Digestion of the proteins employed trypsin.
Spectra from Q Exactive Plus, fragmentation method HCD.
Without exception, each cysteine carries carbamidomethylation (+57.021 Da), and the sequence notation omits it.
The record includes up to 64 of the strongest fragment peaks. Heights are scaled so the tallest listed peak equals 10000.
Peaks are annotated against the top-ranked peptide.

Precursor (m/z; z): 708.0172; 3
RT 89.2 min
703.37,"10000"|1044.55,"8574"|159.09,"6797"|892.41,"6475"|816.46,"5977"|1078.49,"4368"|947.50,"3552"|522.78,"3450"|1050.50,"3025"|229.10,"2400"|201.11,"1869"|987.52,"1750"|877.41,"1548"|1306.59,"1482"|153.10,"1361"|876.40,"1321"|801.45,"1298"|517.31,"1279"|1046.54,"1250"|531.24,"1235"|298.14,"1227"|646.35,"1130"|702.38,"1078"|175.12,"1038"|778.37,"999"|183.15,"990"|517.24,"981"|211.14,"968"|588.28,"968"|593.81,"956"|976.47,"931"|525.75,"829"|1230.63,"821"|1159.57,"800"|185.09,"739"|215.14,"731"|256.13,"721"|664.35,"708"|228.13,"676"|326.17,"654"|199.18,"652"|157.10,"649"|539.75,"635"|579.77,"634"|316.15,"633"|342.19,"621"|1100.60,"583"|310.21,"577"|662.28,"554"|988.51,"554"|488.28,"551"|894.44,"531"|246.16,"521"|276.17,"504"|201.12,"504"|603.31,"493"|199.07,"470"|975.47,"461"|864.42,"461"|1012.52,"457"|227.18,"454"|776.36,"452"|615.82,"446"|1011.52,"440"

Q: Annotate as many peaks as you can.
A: y1 +R 175.12; y2 +T 276.17; y4 +QL 517.31; y5 +E 646.35; y6 +G 703.37; y7 +I 816.46; y8 +M 947.50; y9 +P 1044.55; y9 2+ 522.78; y10 +W 1230.63; y10 2+ 615.82; b6 778.37; b7 +N 892.41; b8 +W 1078.49; b8 2+ 539.75; b9 2+ +P 588.28; b10 +M 1306.59; b8-NH3 2+ 531.24; b9-NH3 2+ 579.77; a7 864.42; a8 1050.50; PM-CO internal 201.11; TL internal 215.14; LN internal 228.13; PM internal 229.10; PMI internal 342.19; Imm-W 159.09

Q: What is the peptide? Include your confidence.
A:
1. YDRETLNWPMIGEQLTR: near certain, 99%